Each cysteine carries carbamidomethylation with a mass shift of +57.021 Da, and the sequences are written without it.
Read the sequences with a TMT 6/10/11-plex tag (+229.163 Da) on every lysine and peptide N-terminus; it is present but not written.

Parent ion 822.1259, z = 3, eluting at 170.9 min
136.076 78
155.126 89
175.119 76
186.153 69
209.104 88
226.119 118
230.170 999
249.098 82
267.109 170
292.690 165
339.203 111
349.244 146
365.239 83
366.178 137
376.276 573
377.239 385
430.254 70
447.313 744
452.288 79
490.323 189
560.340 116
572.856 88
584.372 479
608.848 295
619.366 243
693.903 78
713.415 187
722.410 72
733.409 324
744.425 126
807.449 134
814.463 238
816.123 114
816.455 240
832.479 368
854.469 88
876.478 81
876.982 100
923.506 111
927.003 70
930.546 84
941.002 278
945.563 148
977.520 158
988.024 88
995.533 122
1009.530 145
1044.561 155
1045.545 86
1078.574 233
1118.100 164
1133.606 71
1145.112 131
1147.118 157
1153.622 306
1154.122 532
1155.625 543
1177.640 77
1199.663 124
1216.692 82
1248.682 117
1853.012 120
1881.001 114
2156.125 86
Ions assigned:
| m/z | ion |
|---|---|
| 376.276 | y1 +K |
| 447.313 | y2 +A |
| 584.372 | y3 +H |
| 292.690 | y3++ |
| 713.415 | y4 +E |
| 814.463 | y5 +T |
| 977.520 | y6 +Y |
| 1078.574 | y7 +T |
| 1177.640 | y8 +V |
| 1248.682 | y9 +A |
| 923.506 | y14++ |
| 988.024 | y15++ +E |
| 1044.561 | y16++ +L |
| 377.239 | b1 +F |
| 490.323 | b2 +L |
| 619.366 | b3 +E |
| 733.409 | b4 +N |
| 832.479 | b5 +V |
| 945.563 | b6 +I |
| 1216.692 | b8 +RD |
| 608.848 | b8++ |
| 693.903 | b10++ +AV |
| 744.425 | b11++ +T |
| 876.478 | b13++ +YT |
| 1881.001 | b14 +E |
| 941.002 | b14++ |
| 1009.530 | b15++ +H |
| 1199.663 | b8-NH3 |
| 349.244 | a1 |
| 1853.012 | a14 |
| 816.123 | precursor-H2O+++ |
| 816.455 | precursor-NH3+++ |
| 209.104 | int. HA |
| 249.098 | int. EH-H2O |
| 267.109 | int. EH |
| 136.076 | immonium Y |
| 230.170 | tag ion |
| 876.982 | b13++ iso1 |
Interpretation: FLENVIRDAVTYTEHAK
Confidence: 0.99
Modifications: only the fixed ones | Error: +1.3 ppm | Matched intensity: 70% | Cleavages seen: 15 of 16 | Protein match: Histone H4 (H4C1, P62805) | Position in protein: 62-78 | Order not fixed by the main ion series: R7-D8

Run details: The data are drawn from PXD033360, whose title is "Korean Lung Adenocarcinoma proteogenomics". Taxonomy: Homo sapiens. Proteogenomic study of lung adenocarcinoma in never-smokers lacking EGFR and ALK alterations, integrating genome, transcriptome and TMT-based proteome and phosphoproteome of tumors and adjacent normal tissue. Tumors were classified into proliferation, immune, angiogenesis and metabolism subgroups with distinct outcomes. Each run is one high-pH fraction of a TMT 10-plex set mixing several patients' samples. Experimental condition: material: lung tissue; clinical group: never-smoker lung adenocarcinoma without EGFR or ALK alteration; extract: tryptic peptides, high-pH reversed-phase fraction, global proteome; fraction: 16. Proteolysis: trypsin. Spectra were recorded on Q Exactive using HCD fragmentation.